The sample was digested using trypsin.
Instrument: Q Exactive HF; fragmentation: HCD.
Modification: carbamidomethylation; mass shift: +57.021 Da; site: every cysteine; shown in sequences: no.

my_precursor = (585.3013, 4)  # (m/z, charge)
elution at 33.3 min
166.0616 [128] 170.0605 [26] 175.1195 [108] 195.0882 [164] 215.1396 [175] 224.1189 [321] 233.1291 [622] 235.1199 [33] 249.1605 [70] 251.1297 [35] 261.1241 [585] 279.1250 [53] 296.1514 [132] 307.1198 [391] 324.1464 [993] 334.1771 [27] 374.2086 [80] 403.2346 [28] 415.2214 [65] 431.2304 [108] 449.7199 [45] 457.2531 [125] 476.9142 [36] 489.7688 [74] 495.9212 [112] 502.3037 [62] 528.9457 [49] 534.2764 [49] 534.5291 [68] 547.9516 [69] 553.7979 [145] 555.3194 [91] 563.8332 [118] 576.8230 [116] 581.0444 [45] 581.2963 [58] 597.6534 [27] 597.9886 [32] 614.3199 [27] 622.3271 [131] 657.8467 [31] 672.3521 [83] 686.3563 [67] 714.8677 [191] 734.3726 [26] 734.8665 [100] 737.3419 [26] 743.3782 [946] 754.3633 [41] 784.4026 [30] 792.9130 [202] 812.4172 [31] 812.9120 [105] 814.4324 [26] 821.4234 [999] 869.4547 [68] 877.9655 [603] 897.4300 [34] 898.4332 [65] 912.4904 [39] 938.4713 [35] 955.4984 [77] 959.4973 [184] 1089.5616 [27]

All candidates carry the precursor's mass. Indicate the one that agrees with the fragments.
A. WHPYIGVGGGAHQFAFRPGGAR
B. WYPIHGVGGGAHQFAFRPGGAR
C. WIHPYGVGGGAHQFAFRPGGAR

It's A: WHPYIGVGGGAHQFAFRPGGAR. Matching b and y ions: 21 for A, 17 for B and 18 for C.

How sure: secure
Peak assignments:
175.1195 → y1
457.2531 → y5
489.7688 → y9^2
553.7979 → y10^2
622.3271 → y11^2
415.2214 → y11^3
657.8467 → y12^2
686.3563 → y13^2
714.8677 → y14^2
476.9142 → y14^3
743.3782 → y15^2
495.9212 → y15^3
792.9130 → y16^2
528.9457 → y16^3
821.4234 → y17^2
547.9516 → y17^3
877.9655 → y18^2
959.4973 → y19^2
672.3521 → y20^3
324.1464 → b2
754.3633 → b6
814.4324 → y8-NH3
1089.5616 → y10-NH3
734.8665 → y15-NH3^2
784.4026 → y16-NH3^2
812.9120 → y17-NH3^2
869.4547 → y18-NH3^2
296.1514 → a2
581.0444 → p-NH3^4
233.1291 → internal PY-CO
235.1199 → internal HP
261.1241 → internal PY
334.1771 → internal YIG
374.2086 → internal PYI
431.2304 → internal PYIG
581.2963 → p-NH3^4 13C